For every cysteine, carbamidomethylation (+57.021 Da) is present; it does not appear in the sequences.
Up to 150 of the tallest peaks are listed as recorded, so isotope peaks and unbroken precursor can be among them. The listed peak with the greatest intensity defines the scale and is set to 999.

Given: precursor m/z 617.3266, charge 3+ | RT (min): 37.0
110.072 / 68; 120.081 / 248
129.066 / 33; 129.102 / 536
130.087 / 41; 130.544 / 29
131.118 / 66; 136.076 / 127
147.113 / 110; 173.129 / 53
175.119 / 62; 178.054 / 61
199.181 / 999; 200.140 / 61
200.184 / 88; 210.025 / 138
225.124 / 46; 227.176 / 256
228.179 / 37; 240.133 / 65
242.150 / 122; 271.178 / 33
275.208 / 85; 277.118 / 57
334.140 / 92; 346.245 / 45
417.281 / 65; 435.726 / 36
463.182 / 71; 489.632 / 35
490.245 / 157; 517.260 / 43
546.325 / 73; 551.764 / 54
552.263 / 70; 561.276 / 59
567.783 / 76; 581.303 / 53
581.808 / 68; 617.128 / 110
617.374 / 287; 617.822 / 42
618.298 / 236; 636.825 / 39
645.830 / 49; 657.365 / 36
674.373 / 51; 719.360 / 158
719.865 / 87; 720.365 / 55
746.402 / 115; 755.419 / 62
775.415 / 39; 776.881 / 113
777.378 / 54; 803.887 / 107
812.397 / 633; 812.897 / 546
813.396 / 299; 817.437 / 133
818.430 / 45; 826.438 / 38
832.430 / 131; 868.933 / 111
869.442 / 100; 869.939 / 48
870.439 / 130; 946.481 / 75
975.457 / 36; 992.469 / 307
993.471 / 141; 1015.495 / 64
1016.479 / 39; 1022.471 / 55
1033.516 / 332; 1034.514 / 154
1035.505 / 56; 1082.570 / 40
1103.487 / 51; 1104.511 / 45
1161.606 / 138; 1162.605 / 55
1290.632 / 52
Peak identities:
| m/z | ion |
|---|---|
| 120.081 | imm. F |
| 129.102 | y1-H2O |
| 130.087 | y1-NH3 |
| 147.113 | y1 |
| 199.181 | a2 |
| 200.140 | int(AK) |
| 200.184 | a2 13C |
| 227.176 | b2 |
| 228.179 | b2 13C |
| 271.178 | int(AAK) |
| 275.208 | y2 |
| 277.118 | int(FE) |
| 334.140 | int(ADF) |
| 346.245 | y3 |
| 417.281 | y4 |
| 463.182 | int(ADFE) |
| 517.260 | b9 2+ |
| 546.325 | y5 |
| 581.303 | y11 2+ |
| 581.808 | y11 2+ 13C |
| 636.825 | y12-H2O 2+ |
| 645.830 | y12 2+ |
| 719.360 | y13 2+ |
| 719.865 | y13 2+ 13C |
| 720.365 | y13 2+ 13C2 |
| 746.402 | y7 |
| 776.881 | y14 2+ |
| 777.378 | y14 2+ 13C |
| 803.887 | y15-NH3 2+ |
| 812.397 | y15 2+ |
| 812.897 | y15 2+ 13C |
| 813.396 | y15 2+ 13C2 |
| 817.437 | b7 |
| 868.933 | y16 2+ |
| 869.442 | y16 2+ 13C |
| 869.939 | y16 2+ 13C2 |
| 946.481 | y9 |
| 1015.495 | b9-H2O |
| 1016.479 | b9-NH3 |
| 1033.516 | b9 |
| 1034.514 | b9 13C |
| 1161.606 | y11 |
| 1162.605 | y11 13C |
| 1290.632 | y12 |
Leading candidate: LIADFEKSEAEAEAAKK
Chance of being right: 90%
Modified residues: none; Formula: C81H132N20O29; Error: +6.0 ppm; Share of listed intensity explained: 67%; Observed mass: 1848.958 Da

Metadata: Peptides were produced with trypsin as the protease. Spectra from Q Exactive, fragmentation method HCD.